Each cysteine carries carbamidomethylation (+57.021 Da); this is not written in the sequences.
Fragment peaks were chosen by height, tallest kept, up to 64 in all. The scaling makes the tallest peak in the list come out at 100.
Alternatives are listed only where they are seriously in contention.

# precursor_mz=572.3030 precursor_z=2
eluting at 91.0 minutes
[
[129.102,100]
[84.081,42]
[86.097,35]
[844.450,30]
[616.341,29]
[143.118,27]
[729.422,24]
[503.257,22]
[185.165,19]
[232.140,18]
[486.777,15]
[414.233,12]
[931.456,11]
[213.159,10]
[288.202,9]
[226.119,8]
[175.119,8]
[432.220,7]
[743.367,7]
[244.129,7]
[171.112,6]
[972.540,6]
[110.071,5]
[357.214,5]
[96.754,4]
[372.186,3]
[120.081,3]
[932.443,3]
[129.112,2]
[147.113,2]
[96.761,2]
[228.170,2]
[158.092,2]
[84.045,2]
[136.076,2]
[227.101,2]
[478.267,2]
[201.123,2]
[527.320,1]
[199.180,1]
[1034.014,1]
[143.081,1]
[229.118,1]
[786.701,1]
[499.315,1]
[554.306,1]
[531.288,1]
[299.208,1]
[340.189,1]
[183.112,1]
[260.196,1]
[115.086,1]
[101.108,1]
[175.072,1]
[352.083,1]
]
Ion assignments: 175.12 y1 +R, 288.20 y2 +I, 531.29 y4 +QD, 743.37 y6 +PD, 372.19 y6++, 213.16 b2 +IV, 158.09 y1-NH3, 185.17 a2, 84.05 imm Q-NH3, 86.10 imm L/I, 129.11 imm R
First choice: IVTSPDQDIR, almost certain
Mods: none; Mass error: -1.5 ppm; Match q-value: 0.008; Source protein: Cytochrome P450 (TRIADDRAFT_56953, B3RX09); Position in protein: 351-360; Neutral mass: 1142.591 Da
Probably mixed in: AVKDIIAAEGR/2 at m/z 571.83, with 171.11 b2, 232.14 y2, 299.21 b3, 414.23 b4, 432.22 y4, 503.26 y5, 527.32 b5, 616.34 y6, 729.42 y7, 844.45 y8, 972.54 y9

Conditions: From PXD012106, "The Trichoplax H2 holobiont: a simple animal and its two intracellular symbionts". The sample analysed here came from Trichoplax sp. H2. Experimental condition: material: whole animals. Digestion enzyme: trypsin. Precursors were fragmented using HCD; instrument: Q Exactive.